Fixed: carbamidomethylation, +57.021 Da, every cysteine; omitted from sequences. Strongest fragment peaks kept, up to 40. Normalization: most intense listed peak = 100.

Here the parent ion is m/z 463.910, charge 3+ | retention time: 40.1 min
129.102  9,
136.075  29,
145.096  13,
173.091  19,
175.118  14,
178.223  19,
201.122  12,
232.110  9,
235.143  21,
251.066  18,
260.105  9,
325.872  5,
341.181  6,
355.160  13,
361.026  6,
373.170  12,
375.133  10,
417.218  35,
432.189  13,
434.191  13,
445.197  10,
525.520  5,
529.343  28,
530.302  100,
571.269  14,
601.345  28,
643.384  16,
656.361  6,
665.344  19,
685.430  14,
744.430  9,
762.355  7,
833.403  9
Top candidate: TAVCVDTILNQR (99%)
Modified residues: only the fixed ones
Theoretical neutral mass: 1388.7082 Da
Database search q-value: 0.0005
Protein match: ATP synthase subunit alpha (atpA, A0R202)
Stretches of unproven order: T1-A2, V3-C4, V5-D6, N10-Q11
Assigned peaks:
129.102  9 (n/a),
136.075  29 (n/a),
145.096  13 (a2),
173.091  19 (b2),
175.118  14 (y1),
178.223  19 (n/a),
201.122  12 (n/a),
232.110  9 (n/a),
235.143  21 (n/a),
251.066  18 (n/a),
260.105  9 (n/a),
325.872  5 (n/a),
341.181  6 (n/a),
355.160  13 (n/a),
361.026  6 (n/a),
373.170  12 (n/a),
375.133  10 (int. CVD),
417.218  35 (y3),
432.189  13 (b4),
434.191  13 (n/a),
445.197  10 (n/a),
525.520  5 (n/a),
529.343  28 (n/a),
530.302  100 (y4),
571.269  14 (n/a),
601.345  28 (n/a),
643.384  16 (y5),
656.361  6 (n/a),
665.344  19 (n/a),
685.430  14 (n/a),
744.430  9 (y6),
762.355  7 (n/a),
833.403  9 (n/a)

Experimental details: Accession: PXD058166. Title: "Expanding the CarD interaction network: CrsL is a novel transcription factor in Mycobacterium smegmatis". Source species: Mycolicibacterium smegmatis. The sample: material: cells; genotype: CarD-FLAG; treatment: anhydrotetracycline induction; dose: 1 ng/mL anhydrotetracycline; time: stationary phase (24 h); medium: Middlebrook 7H9 with 0.2% glycerol and 0.05% Tween 80; extract: anti-FLAG immunoprecipitation eluate. Protease for the digest: trypsin. Acquisition details: instrument Orbitrap Fusion Lumos, fragmentation HCD.